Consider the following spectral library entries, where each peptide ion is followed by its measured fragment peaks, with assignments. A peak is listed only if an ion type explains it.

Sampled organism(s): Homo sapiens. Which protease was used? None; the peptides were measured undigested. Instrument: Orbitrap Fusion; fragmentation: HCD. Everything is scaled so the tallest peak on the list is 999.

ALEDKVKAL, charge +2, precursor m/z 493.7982
84.044/40 imm E-H2O
84.081/307 imm K-NH3
86.096/999 imm L/I
102.055/55 imm E
132.102/167 y1
157.134/996 a2
185.129/333 b2
203.139/126 y2
215.139/56 internal-LE-CO
228.171/63 internal-KV
243.134/39 internal-LE
244.129/83 internal-DK
331.234/156 y3
343.198/60 internal-DKV
355.161/55 internal-EDK-H2O
373.172/61 internal-EDK
392.733/124 b7++
401.738/54 y7++
428.251/80 b8++
430.302/50 y4
458.279/85 y8++
472.240/129 internal-EDKV
558.399/75 y5
656.362/112 b6
673.424/155 y6
784.456/170 b7
802.467/312 y7
Confidence in the match: 0.99